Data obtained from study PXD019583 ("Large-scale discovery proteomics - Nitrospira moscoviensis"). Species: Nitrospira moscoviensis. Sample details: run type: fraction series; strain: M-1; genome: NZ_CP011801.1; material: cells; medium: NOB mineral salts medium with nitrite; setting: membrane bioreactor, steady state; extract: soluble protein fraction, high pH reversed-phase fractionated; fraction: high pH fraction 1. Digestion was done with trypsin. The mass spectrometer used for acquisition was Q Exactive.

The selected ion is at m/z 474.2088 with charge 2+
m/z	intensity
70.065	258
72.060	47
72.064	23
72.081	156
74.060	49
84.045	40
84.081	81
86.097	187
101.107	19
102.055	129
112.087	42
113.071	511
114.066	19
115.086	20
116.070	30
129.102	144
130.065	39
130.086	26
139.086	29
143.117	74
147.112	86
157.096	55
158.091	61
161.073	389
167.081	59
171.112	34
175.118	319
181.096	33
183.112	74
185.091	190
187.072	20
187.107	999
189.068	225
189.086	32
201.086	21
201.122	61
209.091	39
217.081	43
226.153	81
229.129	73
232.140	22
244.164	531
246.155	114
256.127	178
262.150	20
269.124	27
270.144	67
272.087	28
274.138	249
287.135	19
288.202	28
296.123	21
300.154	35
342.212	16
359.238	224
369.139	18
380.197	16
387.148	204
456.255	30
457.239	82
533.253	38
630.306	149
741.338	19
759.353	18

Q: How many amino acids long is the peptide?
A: Length: 9 residues.

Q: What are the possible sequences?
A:
- GMEPSSDPK, high

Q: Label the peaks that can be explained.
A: 70.065 immonium P, 84.045 immonium E-H2O, 84.081 immonium K-NH3, 101.107 immonium K, 102.055 immonium E, 129.102 y1-H2O, 130.086 y1-NH3, 147.112 y1, 161.073 a2, 189.068 b2, 226.153 y2-H2O, 244.164 y2, 387.148 int. PSSD, 533.253 y5, 630.306 y6, 741.338 y7-H2O, 759.353 y7

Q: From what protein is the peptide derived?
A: Uncharacterized protein (NITMOv2_1154, A0A0K2G9G9), residues 59 to 67.

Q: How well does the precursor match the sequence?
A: The m/z calculates to 474.2106, so the error is -3.7 ppm.

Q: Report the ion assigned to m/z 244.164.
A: The signal at m/z 244.164 corresponds to y2, namely the last 2 residues (PK), charge 1+.